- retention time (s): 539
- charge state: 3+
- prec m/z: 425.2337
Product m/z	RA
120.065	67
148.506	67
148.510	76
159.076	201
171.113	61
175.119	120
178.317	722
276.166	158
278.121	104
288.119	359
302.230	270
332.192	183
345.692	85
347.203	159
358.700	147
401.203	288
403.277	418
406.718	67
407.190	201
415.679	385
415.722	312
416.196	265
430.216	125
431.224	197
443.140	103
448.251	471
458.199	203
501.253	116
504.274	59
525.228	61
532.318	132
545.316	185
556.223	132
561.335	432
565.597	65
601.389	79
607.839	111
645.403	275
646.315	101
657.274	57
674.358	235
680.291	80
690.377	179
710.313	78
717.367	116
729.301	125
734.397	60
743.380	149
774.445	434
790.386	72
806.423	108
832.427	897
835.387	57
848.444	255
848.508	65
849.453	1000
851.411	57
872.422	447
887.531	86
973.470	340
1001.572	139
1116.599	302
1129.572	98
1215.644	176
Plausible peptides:
1) KRTEIELNDR [firm, 99%]
Modifications: none
Chemical formula: C52H92N18O19
Theoretical neutral mass: 1272.6786 Da
Precursor mass error: +0.5 ppm
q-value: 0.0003
Order taken from the database: none
Peak assignments:
872.422 z(7)
774.445 c(6)
403.277 c(3)
973.470 z(8)
1116.599 c(9)
645.403 c(5)
302.230 c(2)
743.380 z(6)
1001.572 c(8)
532.318 c(4)
175.119 y(1)
501.253 z(4)
646.315 y(5)
1129.572 z(9)
887.531 c(7)
Likely co-fragmented peptide: TGELTTAR (2+), giving b(2) 159.076, b(3) 288.119, y(3) 347.203, b(4) 401.203, y(4) 448.251, y(5) 561.335, y(6) 690.377

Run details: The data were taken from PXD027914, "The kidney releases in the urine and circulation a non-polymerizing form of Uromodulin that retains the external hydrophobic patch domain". Sample details: organism: Homo sapiens; method: Orbitrap Fusion Lumos, trypsin digest, EThcD. Proteins were digested with trypsin. The spectra were recorded with EThcD fragmentation.